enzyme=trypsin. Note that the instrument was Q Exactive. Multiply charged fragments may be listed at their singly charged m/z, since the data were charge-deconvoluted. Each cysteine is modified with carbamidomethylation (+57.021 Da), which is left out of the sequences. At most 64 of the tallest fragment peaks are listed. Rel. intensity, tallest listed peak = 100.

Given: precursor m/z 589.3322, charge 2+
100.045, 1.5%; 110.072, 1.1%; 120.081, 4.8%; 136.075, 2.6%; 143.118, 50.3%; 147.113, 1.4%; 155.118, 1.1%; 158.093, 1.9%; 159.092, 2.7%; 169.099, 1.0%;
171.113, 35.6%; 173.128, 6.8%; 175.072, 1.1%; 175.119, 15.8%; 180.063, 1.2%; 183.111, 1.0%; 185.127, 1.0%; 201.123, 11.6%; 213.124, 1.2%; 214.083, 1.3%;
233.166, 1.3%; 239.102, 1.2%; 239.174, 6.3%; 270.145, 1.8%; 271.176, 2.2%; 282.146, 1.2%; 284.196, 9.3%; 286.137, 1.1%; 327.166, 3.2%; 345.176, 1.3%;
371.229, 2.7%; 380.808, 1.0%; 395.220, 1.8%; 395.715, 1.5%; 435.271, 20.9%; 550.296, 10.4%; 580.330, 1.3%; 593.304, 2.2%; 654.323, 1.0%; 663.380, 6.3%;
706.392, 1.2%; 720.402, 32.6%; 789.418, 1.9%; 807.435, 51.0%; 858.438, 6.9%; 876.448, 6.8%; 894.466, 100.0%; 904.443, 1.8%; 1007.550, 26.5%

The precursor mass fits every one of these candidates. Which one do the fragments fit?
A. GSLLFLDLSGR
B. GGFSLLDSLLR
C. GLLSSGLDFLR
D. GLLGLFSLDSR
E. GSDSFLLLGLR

Option C, GLLSSGLDFLR. b and y ions with a match: 3 for A, 1 for B, 11 for C, 5 for D and 1 for E.

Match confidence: very high
Matched peaks: F immonium (120.081) | a2 (143.118) | y1-NH3 (158.093) | b2 (171.113) | internal LS-CO (173.128) | internal SS (175.072) | y1 (175.119) | internal LS-H2O (183.111) | internal LS (201.123) | y2-NH3 (271.176) | b3 (284.196) | internal GLD (286.137) | internal LSSG (345.176) | b4 (371.229) | y3 (435.271) | y4 (550.296) | parent-H2O++ (580.330) | y5 (663.380) | y6 (720.402) | y7-H2O (789.418) | y7 (807.435) | y8-H2O (876.448) | y8 (894.466) | y9 (1007.550)